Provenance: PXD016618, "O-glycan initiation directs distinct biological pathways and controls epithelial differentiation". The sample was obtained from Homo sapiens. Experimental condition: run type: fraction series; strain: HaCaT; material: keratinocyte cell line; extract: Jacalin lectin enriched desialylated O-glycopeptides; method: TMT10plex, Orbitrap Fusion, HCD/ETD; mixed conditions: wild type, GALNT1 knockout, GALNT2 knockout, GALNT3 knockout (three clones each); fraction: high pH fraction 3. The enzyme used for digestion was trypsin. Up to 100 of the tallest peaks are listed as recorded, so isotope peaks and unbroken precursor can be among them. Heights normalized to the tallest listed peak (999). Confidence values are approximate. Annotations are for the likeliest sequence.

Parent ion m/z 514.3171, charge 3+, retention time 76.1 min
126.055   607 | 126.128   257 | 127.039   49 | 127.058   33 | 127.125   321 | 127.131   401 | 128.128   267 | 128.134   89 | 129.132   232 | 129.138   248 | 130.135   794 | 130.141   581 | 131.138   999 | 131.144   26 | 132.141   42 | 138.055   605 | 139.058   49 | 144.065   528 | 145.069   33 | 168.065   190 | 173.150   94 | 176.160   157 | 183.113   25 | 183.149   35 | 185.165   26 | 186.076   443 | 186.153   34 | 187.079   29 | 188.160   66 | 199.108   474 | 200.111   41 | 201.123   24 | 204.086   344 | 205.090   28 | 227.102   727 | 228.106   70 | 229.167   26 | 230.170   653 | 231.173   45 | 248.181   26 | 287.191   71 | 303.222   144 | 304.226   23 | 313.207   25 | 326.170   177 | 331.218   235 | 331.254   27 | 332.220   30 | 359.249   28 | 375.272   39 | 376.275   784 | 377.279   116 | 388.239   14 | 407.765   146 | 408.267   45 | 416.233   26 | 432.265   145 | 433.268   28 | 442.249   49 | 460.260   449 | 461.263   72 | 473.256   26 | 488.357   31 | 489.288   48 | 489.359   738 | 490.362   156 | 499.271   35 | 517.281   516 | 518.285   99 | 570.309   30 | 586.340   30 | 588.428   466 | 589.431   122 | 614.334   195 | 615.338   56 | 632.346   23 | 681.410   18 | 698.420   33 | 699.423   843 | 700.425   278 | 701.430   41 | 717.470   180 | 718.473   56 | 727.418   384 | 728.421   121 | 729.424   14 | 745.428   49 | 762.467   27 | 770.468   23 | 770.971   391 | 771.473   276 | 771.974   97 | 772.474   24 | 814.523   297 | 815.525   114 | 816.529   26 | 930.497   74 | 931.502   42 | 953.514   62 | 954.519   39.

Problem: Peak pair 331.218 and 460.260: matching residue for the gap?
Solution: The step is 129.042; glutamate (E) has residue mass 129.043 and matches it.

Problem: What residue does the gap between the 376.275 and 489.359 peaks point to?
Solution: Difference 113.084, in line with leucine or isoleucine (L/I) (residue mass 113.084).

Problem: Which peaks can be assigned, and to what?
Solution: 126.128 reporter, 127.125 reporter, 127.131 reporter, 128.128 reporter, 128.134 reporter, 129.132 reporter, 129.138 reporter, 130.135 reporter, 130.141 reporter, 131.138 reporter, 131.144 reporter, 132.141 reporter isotope, 199.108 int PE-CO, 200.111 int PE-CO isotope, 227.102 int PE, 228.106 int PE isotope, 230.170 cleaved tag, 231.173 cleaved tag isotope, 303.222 a(1), 304.226 a(1) isotope, 326.170 int PEV, 331.218 b(1), 332.220 b(1) isotope, 359.249 y(1)-NH3, 376.275 y(1), 377.279 y(1) isotope, 407.765 y(5)^2+, 408.267 y(5)^2+ isotope, 432.265 a(2), 433.268 a(2) isotope, 442.249 b(2)-H2O, 460.260 b(2), 461.263 b(2) isotope, 489.288 a(3), 489.359 y(2), 490.362 y(2) isotope, 499.271 b(3)-H2O, 517.281 b(3), 518.285 b(3) isotope, 586.340 a(4), 588.428 y(3), 589.431 y(3) isotope, 614.334 b(4), 615.338 b(4) isotope, 699.423 a(5), 700.425 a(5) isotope, 701.430 a(5) 2nd isotope, 717.470 y(4), 718.473 y(4) isotope, 727.418 b(5), 728.421 b(5) isotope, 729.424 b(5) 2nd isotope, 770.971 prec^2+, 771.473 prec^2+ isotope, 771.974 prec^2+ 2nd isotope, 772.474 prec^2+ 3rd isotope, 814.523 y(5), 815.525 y(5) isotope, 816.529 y(5) 2nd isotope, 953.514 b(7), 954.519 b(7) isotope

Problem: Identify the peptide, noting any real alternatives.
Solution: [+229.1629]-TEGPIPEVLK[+229.1629] - 99%

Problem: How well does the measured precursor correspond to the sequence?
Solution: We calculate m/z 514.3165, so the error is +1.1 ppm.

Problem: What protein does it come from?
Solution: Cathepsin D (CTSD, P07339), residues 63 to 72.

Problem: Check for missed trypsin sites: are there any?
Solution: Zero.